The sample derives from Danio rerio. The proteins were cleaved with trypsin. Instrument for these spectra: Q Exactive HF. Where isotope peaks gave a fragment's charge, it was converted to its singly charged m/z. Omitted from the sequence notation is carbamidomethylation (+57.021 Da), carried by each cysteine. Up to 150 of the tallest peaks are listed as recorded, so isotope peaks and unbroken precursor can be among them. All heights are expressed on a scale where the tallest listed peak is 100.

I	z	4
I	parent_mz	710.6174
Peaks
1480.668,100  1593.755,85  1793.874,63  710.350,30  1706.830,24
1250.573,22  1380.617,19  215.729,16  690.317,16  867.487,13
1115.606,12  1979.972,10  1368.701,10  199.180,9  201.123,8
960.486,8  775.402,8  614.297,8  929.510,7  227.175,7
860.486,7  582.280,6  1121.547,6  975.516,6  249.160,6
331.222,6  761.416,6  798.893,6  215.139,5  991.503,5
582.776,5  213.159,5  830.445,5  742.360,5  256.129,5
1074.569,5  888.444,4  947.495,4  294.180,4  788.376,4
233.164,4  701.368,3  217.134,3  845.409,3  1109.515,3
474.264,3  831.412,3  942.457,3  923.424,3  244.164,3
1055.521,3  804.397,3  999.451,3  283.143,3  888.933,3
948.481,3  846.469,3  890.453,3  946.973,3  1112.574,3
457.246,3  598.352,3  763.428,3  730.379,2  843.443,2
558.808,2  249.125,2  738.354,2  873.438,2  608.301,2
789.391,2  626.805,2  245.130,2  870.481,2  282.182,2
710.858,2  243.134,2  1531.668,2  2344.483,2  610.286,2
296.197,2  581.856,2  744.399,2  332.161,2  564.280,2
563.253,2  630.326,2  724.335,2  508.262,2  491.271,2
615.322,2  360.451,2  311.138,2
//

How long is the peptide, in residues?
Its length is 26 residues.

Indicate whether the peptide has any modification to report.
None to report.

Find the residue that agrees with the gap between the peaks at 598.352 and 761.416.
The residue matching the gap of 163.064 is tyrosine (Y), residue mass 163.063.

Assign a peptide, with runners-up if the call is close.
LVGQSIYVSVSLLTESGSEMVEAERR
Probability correct: 0.99

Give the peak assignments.
y2 = 331.222, y7 = 890.453, y10^2+ = 582.280, y11 = 1250.573, y12^2+ = 690.317, y13 = 1480.668, y14 = 1593.755, y15 = 1706.830, y16 = 1793.874, y17^2+ = 946.973, y18 = 1979.972, y20^2+ = 1121.547, b2 = 213.159, b6 = 598.352, b7 = 761.416, b8 = 860.486, y7-NH3 = 873.438, y14-H2O^2+ = 788.376, y15-NH3^2+ = 845.409, y16-H2O^2+ = 888.444, y16-NH3^2+ = 888.933, b7-NH3 = 744.399, b9-H2O = 929.510, b11-H2O = 1115.606, internal-LL-CO = 199.180, internal-SI = 201.123, internal-LT = 215.139, internal-LL = 227.175

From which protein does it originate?
Complement C3a.1 precursor (c3a.1, A0A8M1P7C1), residues 314 to 339.

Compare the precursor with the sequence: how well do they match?
Theoretical m/z 710.6181; mass error -1.0 ppm.